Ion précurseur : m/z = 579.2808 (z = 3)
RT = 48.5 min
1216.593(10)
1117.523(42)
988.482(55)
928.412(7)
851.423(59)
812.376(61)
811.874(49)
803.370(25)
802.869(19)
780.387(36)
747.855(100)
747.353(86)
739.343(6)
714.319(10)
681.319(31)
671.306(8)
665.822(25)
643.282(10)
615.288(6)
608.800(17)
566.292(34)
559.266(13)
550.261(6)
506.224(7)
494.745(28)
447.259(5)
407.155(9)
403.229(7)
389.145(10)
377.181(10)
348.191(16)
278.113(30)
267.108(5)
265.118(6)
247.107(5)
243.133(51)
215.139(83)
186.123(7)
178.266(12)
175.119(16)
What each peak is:
m/z 175.119: y1
m/z 215.139: a2
m/z 243.133: b2
m/z 267.108: EH internal
m/z 278.113: YN internal
m/z 377.181: YNV internal
m/z 389.145: EYN-H2O internal
m/z 403.229: y3
m/z 407.155: EYN internal
m/z 494.745: y8²⁺
m/z 506.224: EYNV internal
m/z 550.261: y9-H2O²⁺
m/z 559.266: y9²⁺
m/z 566.292: y4
m/z 608.800: y10²⁺
m/z 665.822: y11²⁺
m/z 681.319: y5
m/z 747.353: y12²⁺
m/z 747.855: y12²⁺ iso1
m/z 780.387: y6
m/z 802.869: y13-H2O²⁺
m/z 803.370: y13-H2O²⁺ iso1
m/z 811.874: y13²⁺
m/z 812.376: y13²⁺ iso1
m/z 851.423: y7
m/z 988.482: y8
m/z 1117.523: y9
m/z 1216.593: y10
Match: IEYNVEHAVDYVER
Certainty: 0.99
Molecular formula: C77H114N20O26
Theoretical neutral mass: 1734.8213 Da
Precursor mass error: -0.4 ppm
Cleavages seen: 12 of 13
From protein: Syntaxin-1A (STX1A, A0A096MXE1)
Location: 233-246
Observed mass: 1734.821 Da
Residues whose order the peaks leave open: V12-E13

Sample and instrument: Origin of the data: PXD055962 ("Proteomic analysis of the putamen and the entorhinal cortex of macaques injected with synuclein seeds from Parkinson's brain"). Conditions of this sample: organism: Papio (baboon). Cleavage enzyme: trypsin. Fragmentation was carried out by HCD, with Orbitrap Fusion Lumos as the instrument.